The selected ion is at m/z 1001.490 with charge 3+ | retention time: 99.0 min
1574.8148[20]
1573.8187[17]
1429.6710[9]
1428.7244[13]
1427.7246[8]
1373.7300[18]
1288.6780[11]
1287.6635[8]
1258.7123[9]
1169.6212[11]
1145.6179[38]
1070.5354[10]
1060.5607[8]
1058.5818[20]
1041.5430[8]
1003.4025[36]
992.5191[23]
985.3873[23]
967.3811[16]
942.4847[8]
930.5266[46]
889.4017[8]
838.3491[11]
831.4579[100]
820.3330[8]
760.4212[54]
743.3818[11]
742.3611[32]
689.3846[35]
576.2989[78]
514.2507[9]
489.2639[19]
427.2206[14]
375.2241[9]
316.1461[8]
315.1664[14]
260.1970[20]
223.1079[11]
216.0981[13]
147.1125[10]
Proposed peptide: SYSSSSGSLM(ox)PSLESLDLSQVAAISNDLK
Posterior probability: 99%
Mods: oxidation on M10; Calculated monoisotopic mass: 3001.4438 Da; Share of listed intensity explained: 70%; Protein match: Neurofilament light polypeptide (NEFL, P02548); Position in protein: 56-84; Species: Bos taurus; Order taken from the database: S1-M10, P11-L16
Ions assigned: 831.4579 (y8) | 576.2989 (y5) | 760.4212 (y7) | 930.5266 (y9) | 1145.6179 (y11) | 1003.4025 (b10) | 689.3846 (y6) | 985.3873 (b10-H2O) | 260.1970 (y2) | 1058.5818 (y10) | 489.2639 (y4) | 1373.7300 (y13) | 315.1664 (internal SQV) | 427.2206 (internal PSLE) | 216.0981 (internal SQ) | 223.1079 (a2) | 147.1125 (y1) | 514.2507 (internal PSLES) | 375.2241 (y3) | 1258.7123 (y12)

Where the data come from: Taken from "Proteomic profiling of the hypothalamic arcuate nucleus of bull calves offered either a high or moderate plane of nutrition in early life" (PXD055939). In terms of species, the sample is from Bos taurus. The study asks how a high versus moderate plane of nutrition from 2 to 12 weeks of age affects the proteome of the hypothalamic arcuate nucleus in dairy bull calves, in the context of earlier reproductive development. Arcuate nucleus tissue was collected at 12 weeks of age from calves in both diet groups and analysed by label-free proteomics, alongside miRNA and mRNA sequencing. Cleaved with trypsin. Measured on Q Exactive HF (HCD).